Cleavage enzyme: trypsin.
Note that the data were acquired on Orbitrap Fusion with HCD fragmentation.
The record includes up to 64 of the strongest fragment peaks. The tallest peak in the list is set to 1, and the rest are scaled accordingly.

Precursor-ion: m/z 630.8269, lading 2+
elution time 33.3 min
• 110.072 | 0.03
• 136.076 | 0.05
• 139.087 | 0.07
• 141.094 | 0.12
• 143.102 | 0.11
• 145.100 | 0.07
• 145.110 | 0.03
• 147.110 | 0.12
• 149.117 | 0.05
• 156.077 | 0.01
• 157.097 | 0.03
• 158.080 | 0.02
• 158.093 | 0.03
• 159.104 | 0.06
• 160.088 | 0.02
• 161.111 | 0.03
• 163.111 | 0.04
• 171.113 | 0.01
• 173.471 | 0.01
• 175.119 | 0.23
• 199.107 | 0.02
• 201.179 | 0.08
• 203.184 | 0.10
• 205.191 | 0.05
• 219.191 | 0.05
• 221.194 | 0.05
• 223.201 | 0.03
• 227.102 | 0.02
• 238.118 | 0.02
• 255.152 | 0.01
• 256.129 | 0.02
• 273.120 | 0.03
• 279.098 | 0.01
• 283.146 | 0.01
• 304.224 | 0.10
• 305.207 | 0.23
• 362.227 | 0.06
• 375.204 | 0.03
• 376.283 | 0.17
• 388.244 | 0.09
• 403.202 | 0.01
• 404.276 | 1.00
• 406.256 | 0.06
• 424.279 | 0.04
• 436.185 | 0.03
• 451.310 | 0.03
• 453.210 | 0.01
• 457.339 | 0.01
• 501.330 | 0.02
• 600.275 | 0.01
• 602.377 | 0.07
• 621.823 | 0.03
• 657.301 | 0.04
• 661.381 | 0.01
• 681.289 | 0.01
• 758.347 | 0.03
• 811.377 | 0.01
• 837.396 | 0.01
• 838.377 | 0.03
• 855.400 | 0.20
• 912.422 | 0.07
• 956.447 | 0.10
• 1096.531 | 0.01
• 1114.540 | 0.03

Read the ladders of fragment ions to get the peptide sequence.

The precursor m/z of 630.8269 at charge 2+ translates to a neutral mass of 1259.639 Da.

Here is the y series, read from the C-terminus and starting from water plus a proton (19.018):
y1 175.119: +156.101 = R
y3 453.210: +278.091 = maybe D + Y, or F + M, or M + M(+15.99); order not shown
y4 600.275: +147.065 = F
y5 657.301: +57.026 = G
y6 758.347: +101.046 = T
y7 855.400: +97.053 = P
Mass difference, last y ion to MH+: 405.25 = T with the terminal +304.21

b series read N-terminus first; origin at a proton (1.007):
b1 406.256: +405.249 = T with the terminal +304.21
b 661.381: +255.125 = a gap, not read here

Together the steps give [iTRAQ8plex]-TPTGF[gap 278.091]R, with each open stretch written as its mass.

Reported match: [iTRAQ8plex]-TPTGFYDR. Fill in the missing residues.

278.091 = YD (calculated 278.090)
Whole peptide: calculated 1259.645 Da, measured 1259.639.

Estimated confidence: firm, 99%
Peak identities: y1+ 175.12 | y3+ 453.21 | y4+ 600.28 | y5+ 657.30 | y6+ 758.35 | y7+ 855.40 | b1+ 406.26 | b4+ 661.38 | y1-NH3+ 158.09 | y2-NH3+ 273.12 | y3-NH3+ 436.19 | y7-H2O+ 837.40 | y7-NH3+ 838.38 | prec-H2O++ 621.82 | Y immonium 136.08